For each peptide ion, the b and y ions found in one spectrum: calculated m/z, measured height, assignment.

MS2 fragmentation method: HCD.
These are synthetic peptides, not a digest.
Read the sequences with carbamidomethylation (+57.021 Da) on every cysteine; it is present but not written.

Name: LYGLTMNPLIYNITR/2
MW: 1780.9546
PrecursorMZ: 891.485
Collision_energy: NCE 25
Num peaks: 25
175.119 2 y(1)
276.167 6 y(2)
277.155 11 b(2)
334.176 27 b(3)
389.251 3 y(3)
447.260 8 b(4)
503.294 12 y(4)
548.308 6 b(5)
666.357 37 y(5)
679.348 7 b(6)
724.900 3 y(12)^2
753.411 7 y(13)^2
779.441 13 y(6)
793.391 14 b(7)
834.943 6 y(14)^2
892.525 5 y(7)
989.578 100 y(8)
1003.528 5 b(9)
1103.621 46 y(9)
1116.612 8 b(10)
1234.661 30 y(10)
1335.709 39 y(11)
1448.793 2 y(12)
1505.814 10 y(13)
1506.802 6 b(13)

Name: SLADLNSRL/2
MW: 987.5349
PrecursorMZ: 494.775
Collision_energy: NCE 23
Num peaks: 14
132.102 3 y(1)
201.123 52 b(2)
272.160 12 b(3)
359.198 2 y(6)^2
375.235 5 y(3)
387.187 8 b(4)
394.717 7 y(7)^2
429.227 3 b(8)^2
451.259 3 y(8)^2
489.278 20 y(4)
500.271 3 b(5)
602.362 16 y(5)
717.389 35 y(6)
788.426 100 y(7)

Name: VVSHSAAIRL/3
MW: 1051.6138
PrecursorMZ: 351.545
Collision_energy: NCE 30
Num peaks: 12
132.102 6 y(1)
199.144 4 b(2)
288.203 4 y(2)
384.230 36 y(7)^2
401.287 6 y(3)
427.746 33 y(8)^2
472.324 16 y(4)
477.280 12 y(9)^2
543.361 31 y(5)
630.393 100 y(6)
767.452 9 y(7)
854.484 4 y(8)

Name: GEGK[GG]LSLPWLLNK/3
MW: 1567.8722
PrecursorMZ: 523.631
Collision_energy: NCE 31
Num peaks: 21
147.113 4 y(1)
187.071 10 b(2)
261.156 12 y(2)
343.677 1 b(6)^2
374.240 15 y(3)
385.732 100 y(6)^2
442.274 3 y(7)^2
486.231 5 b(4)
487.324 25 y(4)
599.315 9 b(5)
663.401 1 y(10)^2
673.403 27 y(5)
686.347 22 b(6)
691.911 2 y(11)^2
770.456 78 y(6)
799.431 20 b(7)
883.540 3 y(7)
896.484 1 b(8)
970.572 5 y(8)
1082.563 1 b(9)
1083.656 3 y(9)

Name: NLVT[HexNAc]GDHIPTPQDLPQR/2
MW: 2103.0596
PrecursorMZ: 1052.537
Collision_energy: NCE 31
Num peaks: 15
175.119 2 y(1)
228.134 9 b(2)
327.203 8 b(3)
400.230 10 y(3)
513.314 29 y(4)
628.341 2 y(5)
651.352 4 y(11)^2
853.453 13 y(7)
954.500 2 y(8)
1051.553 100 y(9)
1053.521 2 b(8)
1164.637 10 y(10)
1301.696 5 y(11)
1416.723 1 y(12)
1473.745 3 y(13)

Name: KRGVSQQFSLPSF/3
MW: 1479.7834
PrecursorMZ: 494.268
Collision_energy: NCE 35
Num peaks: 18
166.086 100 y(1)
253.118 30 y(2)
285.203 2 b(2)
328.696 5 b(6)^2
350.171 33 y(3)
392.725 13 b(7)^2
466.259 15 b(8)^2
509.775 31 b(9)^2
528.325 3 b(5)
550.287 2 y(5)
566.317 29 b(10)^2
614.844 2 b(11)^2
656.384 10 b(6)
658.359 2 b(12)^2
784.442 11 b(7)
931.511 4 b(8)
1018.543 7 b(9)
1131.627 8 b(10)

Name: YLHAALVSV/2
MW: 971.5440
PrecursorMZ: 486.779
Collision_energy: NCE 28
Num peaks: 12
118.086 43 y(1)
205.118 100 y(2)
277.155 1 b(2)
304.187 2 y(3)
405.248 2 y(8)^2
414.214 13 b(3)
428.240 2 b(8)^2
485.251 13 b(4)
556.288 36 b(5)
669.372 68 b(6)
768.440 38 b(7)
855.472 16 b(8)

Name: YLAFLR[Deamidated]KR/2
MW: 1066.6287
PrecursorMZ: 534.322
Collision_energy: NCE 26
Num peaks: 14
175.119 10 y(1)
277.155 64 b(2)
303.214 17 y(2)
348.192 27 b(3)
360.729 9 y(5)^2
396.248 69 y(6)^2
452.790 33 y(7)^2
460.299 14 y(3)
495.260 6 b(4)
573.383 27 y(4)
608.344 4 b(5)
720.452 36 y(5)
791.489 100 y(6)
904.573 5 y(7)

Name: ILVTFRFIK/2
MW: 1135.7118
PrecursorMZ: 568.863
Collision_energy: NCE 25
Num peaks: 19
147.113 22 y(1)
227.175 77 b(2)
260.197 3 y(2)
326.244 11 b(3)
406.245 3 y(6)^2
407.265 2 y(3)
427.292 3 b(4)
439.268 4 b(7)^2
455.779 56 y(7)^2
495.810 4 b(8)^2
512.321 43 y(8)^2
563.366 4 y(4)
710.435 15 y(5)
730.461 4 b(6)
811.482 63 y(6)
877.529 10 b(7)
910.551 100 y(7)
990.614 29 b(8)
1023.635 11 y(8)

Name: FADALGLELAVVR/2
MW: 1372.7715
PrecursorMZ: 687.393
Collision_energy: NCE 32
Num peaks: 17
175.119 7 y(1)
219.113 16 b(2)
274.187 5 y(2)
334.140 46 b(3)
373.256 5 y(3)
405.177 19 b(4)
444.293 8 y(4)
518.261 4 b(5)
557.377 14 y(5)
575.282 2 b(6)
686.420 23 y(6)
799.504 15 y(7)
856.525 100 y(8)
969.609 27 y(9)
1040.646 10 y(10)
1155.673 16 y(11)
1226.710 3 y(12)

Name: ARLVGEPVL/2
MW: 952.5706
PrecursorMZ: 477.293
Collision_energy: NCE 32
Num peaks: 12
132.102 11 y(1)
228.146 1 b(2)
231.170 1 y(2)
313.685 3 b(6)^2
328.223 5 y(3)
341.230 1 b(3)
362.211 7 b(7)^2
440.298 9 b(4)
497.319 6 b(5)
626.362 100 b(6)
723.415 6 b(7)
822.483 13 b(8)

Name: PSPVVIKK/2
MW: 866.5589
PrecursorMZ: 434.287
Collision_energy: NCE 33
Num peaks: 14
147.113 31 y(1)
185.092 57 b(2)
275.208 30 y(2)
282.145 1 b(3)
342.244 62 y(6)^2
381.213 12 b(4)
385.760 9 y(7)^2
388.292 26 y(3)
480.282 14 b(5)
487.360 43 y(4)
586.429 20 y(5)
593.366 3 b(6)
683.481 100 y(6)
770.513 43 y(7)